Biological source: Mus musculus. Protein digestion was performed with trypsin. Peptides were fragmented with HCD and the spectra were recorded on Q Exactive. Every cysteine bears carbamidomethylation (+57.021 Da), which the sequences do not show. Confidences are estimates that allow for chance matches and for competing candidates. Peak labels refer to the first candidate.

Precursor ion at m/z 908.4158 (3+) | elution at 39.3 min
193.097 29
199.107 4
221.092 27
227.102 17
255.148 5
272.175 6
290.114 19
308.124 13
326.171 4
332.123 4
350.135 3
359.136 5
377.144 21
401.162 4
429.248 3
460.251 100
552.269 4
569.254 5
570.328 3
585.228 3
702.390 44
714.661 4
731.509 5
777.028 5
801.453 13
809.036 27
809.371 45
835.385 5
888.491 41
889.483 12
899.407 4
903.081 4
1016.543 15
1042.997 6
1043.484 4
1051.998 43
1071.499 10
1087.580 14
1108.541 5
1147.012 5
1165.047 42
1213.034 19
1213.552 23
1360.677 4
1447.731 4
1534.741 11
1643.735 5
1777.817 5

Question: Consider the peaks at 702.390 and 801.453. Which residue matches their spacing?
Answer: Difference 99.063, in line with valine (V) (residue mass 99.068).

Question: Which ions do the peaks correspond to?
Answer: 460.251 = y4, 702.390 = y5 +K[GG], 801.453 = y6 +V, 888.491 = y7 +S, 1016.543 = y8 +Q, 1087.580 = y9 +A, 1360.677 = y12 +GSE, 1534.741 = y14 +SS, 1777.817 = y16 +QD, 1051.998 = y19(2+) +PDI, 1165.047 = y21(2+) +PE, 221.092 = b2 +GY, 308.124 = b3 +S, 1042.997 = y19-H2O(2+), 1043.484 = y19-NH3(2+), 290.114 = b3-H2O, 377.144 = b4-H2O, 193.097 = a2, 199.107 = int. PE-CO, 227.102 = int. PE, 326.171 = int. PDI, 401.162 = int. SSPE, 429.248 = int. SVK[GG], 552.269 = int. PEPDI, 569.254 = int. PDIQD

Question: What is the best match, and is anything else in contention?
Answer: GYSSPEPDIQDSSGSEAQSVK[GG]PSTR
ID confidence: almost certain, 99%

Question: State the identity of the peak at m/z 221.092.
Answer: m/z 221.092 is assigned as b2, that is, the first 2 residues (GY), charge 1+.

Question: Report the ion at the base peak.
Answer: The ion y4 accounts for m/z 460.251: the last 4 residues (PSTR), charge 1+.